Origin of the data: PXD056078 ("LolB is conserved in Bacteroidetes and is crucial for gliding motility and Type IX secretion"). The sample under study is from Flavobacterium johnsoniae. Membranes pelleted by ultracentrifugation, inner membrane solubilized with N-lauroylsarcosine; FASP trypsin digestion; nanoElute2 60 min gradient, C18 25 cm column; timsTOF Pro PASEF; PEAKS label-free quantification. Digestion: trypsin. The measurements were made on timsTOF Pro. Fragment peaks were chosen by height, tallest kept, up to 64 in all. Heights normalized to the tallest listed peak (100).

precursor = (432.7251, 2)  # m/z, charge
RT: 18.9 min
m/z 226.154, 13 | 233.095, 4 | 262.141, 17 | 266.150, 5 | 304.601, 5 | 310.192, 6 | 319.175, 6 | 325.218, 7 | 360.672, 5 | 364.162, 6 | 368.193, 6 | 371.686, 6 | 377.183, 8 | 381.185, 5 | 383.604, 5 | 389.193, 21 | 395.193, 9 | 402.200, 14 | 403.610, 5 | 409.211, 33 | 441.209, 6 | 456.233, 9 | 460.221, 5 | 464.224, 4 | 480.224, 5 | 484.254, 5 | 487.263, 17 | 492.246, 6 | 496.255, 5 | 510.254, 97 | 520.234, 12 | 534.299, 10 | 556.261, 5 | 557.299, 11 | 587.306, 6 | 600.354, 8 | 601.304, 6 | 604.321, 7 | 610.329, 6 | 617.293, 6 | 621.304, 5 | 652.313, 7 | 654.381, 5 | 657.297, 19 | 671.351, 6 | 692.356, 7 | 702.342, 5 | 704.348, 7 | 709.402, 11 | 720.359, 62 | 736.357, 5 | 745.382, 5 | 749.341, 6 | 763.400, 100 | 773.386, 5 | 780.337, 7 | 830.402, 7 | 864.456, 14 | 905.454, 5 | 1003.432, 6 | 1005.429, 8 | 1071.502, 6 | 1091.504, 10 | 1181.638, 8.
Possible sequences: {"TAT[Dehydrated]VTFDK": "80%"}
Measured neutral mass: 863.436 Da
Peak annotations: 262.141 y2+, 409.211 y3+, 510.254 y4+, 692.356 y6+, 763.400 y7+, 492.246 y4-H2O+, 745.382 y7-H2O+